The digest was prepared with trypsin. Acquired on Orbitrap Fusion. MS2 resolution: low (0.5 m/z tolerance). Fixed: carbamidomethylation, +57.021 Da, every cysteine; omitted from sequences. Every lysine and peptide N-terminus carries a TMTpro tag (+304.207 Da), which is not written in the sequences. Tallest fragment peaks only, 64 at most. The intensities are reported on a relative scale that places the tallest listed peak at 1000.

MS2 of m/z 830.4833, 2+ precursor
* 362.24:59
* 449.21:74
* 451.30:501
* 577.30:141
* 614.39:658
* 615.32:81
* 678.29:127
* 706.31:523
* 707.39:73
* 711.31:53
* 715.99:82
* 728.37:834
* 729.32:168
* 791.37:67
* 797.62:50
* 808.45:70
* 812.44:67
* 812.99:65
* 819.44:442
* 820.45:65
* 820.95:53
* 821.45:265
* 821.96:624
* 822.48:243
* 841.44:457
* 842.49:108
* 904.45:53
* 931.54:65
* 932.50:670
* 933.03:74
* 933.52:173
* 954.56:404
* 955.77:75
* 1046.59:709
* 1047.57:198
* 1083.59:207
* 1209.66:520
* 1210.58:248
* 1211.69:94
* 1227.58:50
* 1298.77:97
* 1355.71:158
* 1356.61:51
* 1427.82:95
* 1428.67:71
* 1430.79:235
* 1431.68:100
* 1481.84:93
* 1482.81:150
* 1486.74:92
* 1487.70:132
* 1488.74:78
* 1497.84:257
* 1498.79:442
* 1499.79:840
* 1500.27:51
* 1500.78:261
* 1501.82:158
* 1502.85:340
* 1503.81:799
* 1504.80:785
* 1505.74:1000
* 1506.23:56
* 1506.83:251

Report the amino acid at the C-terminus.
Lysine (K)

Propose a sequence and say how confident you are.
GSQELLNYK 99%

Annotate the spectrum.
362.24: b1; 449.21: b2; 451.30: y1; 577.30: b3; 614.39: y2; 615.32: y2 isotope; 706.31: b4; 707.39: b4 isotope; 711.31: y3-NH3; 728.37: y3; 729.32: y3 isotope; 791.37: a5; 819.44: b5; 820.45: b5 isotope; 821.45: prec-H2O++; 841.44: y4; 842.49: y4 isotope; 904.45: a6; 932.50: b6; 954.56: y5; 1046.59: b7; 1047.57: b7 isotope; 1083.59: y6; 1209.66: b8; 1210.58: b8 isotope; 1211.69: y7; 1298.77: y8

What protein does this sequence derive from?
Semenogelin II (A0A5F8AN13), residues 96 to 104 (not unique: other genes encoding it, 2).